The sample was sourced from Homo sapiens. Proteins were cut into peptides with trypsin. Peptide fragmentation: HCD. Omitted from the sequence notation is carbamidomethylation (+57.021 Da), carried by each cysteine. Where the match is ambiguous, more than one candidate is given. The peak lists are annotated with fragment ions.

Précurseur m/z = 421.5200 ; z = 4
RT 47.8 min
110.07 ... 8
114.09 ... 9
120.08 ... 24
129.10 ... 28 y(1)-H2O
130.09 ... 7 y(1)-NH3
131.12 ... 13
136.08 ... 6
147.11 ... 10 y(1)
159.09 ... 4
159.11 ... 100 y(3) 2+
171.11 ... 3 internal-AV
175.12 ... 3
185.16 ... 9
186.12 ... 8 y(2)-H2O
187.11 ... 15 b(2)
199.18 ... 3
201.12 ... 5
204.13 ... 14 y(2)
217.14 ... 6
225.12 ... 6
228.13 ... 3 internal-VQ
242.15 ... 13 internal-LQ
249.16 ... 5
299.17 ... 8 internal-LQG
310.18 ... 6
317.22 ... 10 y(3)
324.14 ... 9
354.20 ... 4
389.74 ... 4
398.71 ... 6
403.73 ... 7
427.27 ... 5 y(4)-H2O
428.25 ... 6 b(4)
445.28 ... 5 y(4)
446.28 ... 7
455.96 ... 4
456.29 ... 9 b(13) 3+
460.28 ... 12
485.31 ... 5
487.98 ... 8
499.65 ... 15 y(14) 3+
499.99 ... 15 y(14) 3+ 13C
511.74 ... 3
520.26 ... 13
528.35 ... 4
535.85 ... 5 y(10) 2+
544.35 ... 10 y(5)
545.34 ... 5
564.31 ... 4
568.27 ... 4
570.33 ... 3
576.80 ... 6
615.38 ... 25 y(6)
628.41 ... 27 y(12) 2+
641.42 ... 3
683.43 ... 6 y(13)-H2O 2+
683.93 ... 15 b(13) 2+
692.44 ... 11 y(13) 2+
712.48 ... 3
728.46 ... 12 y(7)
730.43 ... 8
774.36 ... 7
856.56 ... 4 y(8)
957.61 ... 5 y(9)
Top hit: SVLQGKLTKLAVQIGK
Estimated probability: 0.99
Not ruled out: nothing close
Molecular formula: C76H139N21O21
Mass error: +3.2 ppm
Intensity explained: 62%